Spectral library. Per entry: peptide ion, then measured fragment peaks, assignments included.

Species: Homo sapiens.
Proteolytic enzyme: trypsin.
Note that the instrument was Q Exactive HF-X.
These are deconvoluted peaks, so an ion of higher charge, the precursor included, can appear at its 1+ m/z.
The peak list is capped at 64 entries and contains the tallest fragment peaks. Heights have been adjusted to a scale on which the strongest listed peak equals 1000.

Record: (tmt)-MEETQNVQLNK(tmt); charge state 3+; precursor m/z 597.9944
101.071 = 134 "Q immonium"
102.055 = 63 "E immonium"
110.072 = 212
112.087 = 48
120.081 = 59
136.076 = 97
141.103 = 30
143.119 = 26
155.127 = 28
158.093 = 30
158.130 = 39
169.098 = 45
170.121 = 47
175.120 = 115
187.072 = 26
188.160 = 51
214.790 = 222
214.799 = 33
215.140 = 27
221.129 = 172
226.083 = 32
230.171 = 1000 "tag ion"
245.182 = 147
248.182 = 90
255.146 = 102
272.173 = 85
273.213 = 34
280.130 = 35
280.166 = 29
337.674 = 37
339.236 = 139
342.665 = 26
343.203 = 50
358.229 = 115
361.211 = 64 "b1"
367.230 = 29
376.277 = 222 "y1"
384.256 = 27
386.261 = 29
415.251 = 74
429.267 = 64
456.294 = 34
472.310 = 34 "y2-H2O"
473.294 = 37 "y2-NH3"
490.255 = 109 "b2"
490.320 = 384 "y2"
513.308 = 39
528.337 = 137
531.764 = 30
569.330 = 31
603.405 = 279 "y3"
619.298 = 246 "b3"
668.411 = 69
702.335 = 107 "b4-H2O"
714.437 = 120 "y4-NH3"
720.346 = 161 "b4"
731.465 = 197 "y4"
738.473 = 26
848.409 = 102 "b5"
849.411 = 116
850.402 = 35
962.448 = 210 "b6"
1038.614 = 253
1195.741 = 793
Assignment confidence: very high

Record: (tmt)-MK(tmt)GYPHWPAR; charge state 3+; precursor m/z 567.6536
110.072 = 194 "H immonium"
112.087 = 72 "R-NH3 immonium"
115.087 = 67
136.076 = 75 "Y immonium"
141.103 = 97
155.126 = 90
158.093 = 134 "y1-NH3"
158.136 = 66
159.092 = 396 "W immonium"
169.098 = 111
173.150 = 76
175.119 = 842 "y1"
186.124 = 92
186.153 = 66
188.160 = 84
207.124 = 145
214.288 = 102
229.130 = 100 "y2-NH3"
230.171 = 1000 "tag ion"
235.120 = 341
324.146 = 71
326.183 = 321 "y3-NH3"
333.217 = 79 "a1"
343.210 = 460 "y3"
361.211 = 122 "b1"
376.277 = 73
388.249 = 166 "b3^2"
421.199 = 79 "int PHW"
455.784 = 387
469.781 = 498 "b4^2"
495.236 = 72
512.262 = 101 "y4-NH3"
529.289 = 278 "y4"
536.359 = 74
666.347 = 149 "y5"
690.475 = 79 "a2"
718.470 = 72 "b2"
736.899 = 71
747.496 = 84 "a3"
753.432 = 70
756.443 = 109
764.404 = 214
776.494 = 184
781.429 = 130
911.563 = 647
938.555 = 161 "b4"
939.558 = 677
984.491 = 96
987.545 = 71
1008.617 = 82
1016.545 = 80
1035.609 = 98 "b5"
1144.672 = 887 "a6"
1172.669 = 704 "b6"
1330.752 = 84
1341.744 = 107
1387.698 = 246
1391.718 = 177
1393.714 = 162
1525.796 = 176
1529.808 = 96
1543.825 = 380
1545.829 = 748
1701.951 = 843
Assignment confidence: very high

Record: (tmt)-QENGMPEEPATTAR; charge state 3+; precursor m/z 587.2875
102.055 = 83 "E immonium"
104.053 = 252 "M immonium"
110.072 = 62
112.087 = 84 "R-NH3 immonium"
115.087 = 51
116.071 = 57
120.081 = 243
136.076 = 48
141.103 = 46 "int PA-CO"
158.093 = 195 "y1-NH3"
169.098 = 53 "int PA"
173.150 = 49
175.119 = 712 "y1"
176.160 = 43
186.153 = 44
188.160 = 45
190.098 = 69
199.108 = 281 "int PE-CO"
227.103 = 393 "int PE"
229.130 = 49 "y2-NH3"
230.171 = 578 "tag ion"
246.157 = 293 "y2"
278.651 = 40
305.161 = 119
330.234 = 54 "a1"
344.214 = 47
356.146 = 145 "int PEE"
358.230 = 147 "b1"
401.215 = 89
432.231 = 108
448.252 = 78 "y4"
487.273 = 128 "b2"
507.278 = 75
519.290 = 88 "y5"
531.299 = 62
599.315 = 44 "y6-NH3"
601.316 = 238 "b3"
603.416 = 42
608.326 = 83
616.343 = 625 "y6"
630.342 = 120 "a4"
658.337 = 1000 "b4"
695.357 = 62
727.374 = 41 "y7-H2O"
745.386 = 138 "y7"
752.380 = 120
761.384 = 190 "a5"
789.379 = 194 "b5"
809.399 = 41
825.433 = 76
835.418 = 50
853.429 = 124
856.419 = 40 "y8-H2O"
874.430 = 105 "y8"
945.446 = 79
971.483 = 281 "y9"
973.457 = 65
1002.468 = 39
1017.482 = 431
1019.490 = 364
1129.579 = 140
1156.598 = 78
2101.052 = 46
2553.450 = 44
Assignment confidence: very high